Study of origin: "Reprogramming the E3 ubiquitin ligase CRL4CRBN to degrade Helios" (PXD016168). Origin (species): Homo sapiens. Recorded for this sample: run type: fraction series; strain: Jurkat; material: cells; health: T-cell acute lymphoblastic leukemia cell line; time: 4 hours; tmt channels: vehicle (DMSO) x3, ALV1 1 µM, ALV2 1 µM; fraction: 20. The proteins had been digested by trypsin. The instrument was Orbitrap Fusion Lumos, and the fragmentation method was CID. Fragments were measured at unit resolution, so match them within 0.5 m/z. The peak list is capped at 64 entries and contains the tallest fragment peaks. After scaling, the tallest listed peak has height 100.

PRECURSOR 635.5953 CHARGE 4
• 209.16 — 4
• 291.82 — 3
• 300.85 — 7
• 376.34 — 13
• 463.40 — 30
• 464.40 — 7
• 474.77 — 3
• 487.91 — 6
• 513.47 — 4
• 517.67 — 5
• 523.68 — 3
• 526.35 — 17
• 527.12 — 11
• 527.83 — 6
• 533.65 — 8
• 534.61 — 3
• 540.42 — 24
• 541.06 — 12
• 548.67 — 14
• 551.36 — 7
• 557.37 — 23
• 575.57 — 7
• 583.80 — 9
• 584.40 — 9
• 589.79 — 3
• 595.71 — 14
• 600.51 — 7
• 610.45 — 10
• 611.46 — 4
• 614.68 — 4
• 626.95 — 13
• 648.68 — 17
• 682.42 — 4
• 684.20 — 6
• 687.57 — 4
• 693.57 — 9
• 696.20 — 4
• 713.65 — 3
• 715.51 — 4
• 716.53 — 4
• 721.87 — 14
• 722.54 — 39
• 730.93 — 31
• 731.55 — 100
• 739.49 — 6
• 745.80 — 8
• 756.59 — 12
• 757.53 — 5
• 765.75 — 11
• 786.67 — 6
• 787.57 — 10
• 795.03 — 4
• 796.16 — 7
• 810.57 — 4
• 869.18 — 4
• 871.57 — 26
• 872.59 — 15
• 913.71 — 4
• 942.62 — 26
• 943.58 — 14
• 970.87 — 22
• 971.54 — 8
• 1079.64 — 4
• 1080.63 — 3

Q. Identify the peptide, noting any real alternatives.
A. (tmt)-GLLQDDAHPTLVTYADHSK(tmt), very high, 99%

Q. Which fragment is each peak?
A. 376.34: y1+ +K(tmt), 463.40: y2+ +S, 600.51: y3+ +H, 300.85: y3++, 715.51: y4+ +D, 575.57: y8++, 682.42: y10++ +TL, 730.93: y11++ +P, 557.37: y13+++ +AH, 595.71: y14+++ +D, 513.47: b3+ +(tmt)-GLL, 756.59: b5+ +QD, 871.57: b6+ +D, 942.62: b7+ +A, 1079.64: b8+ +H, 540.42: b8++, 696.20: b11++ +PTL, 796.16: b13++ +VT, 970.87: b16++ +YAD, 739.49: b5-NH3+, 745.80: b12++ or y18-H2O+++, 464.40: y2+ isotope, 757.53: b5+ isotope, 872.59: b6+ isotope, 943.58: b7+ isotope, 1080.63: b8+ isotope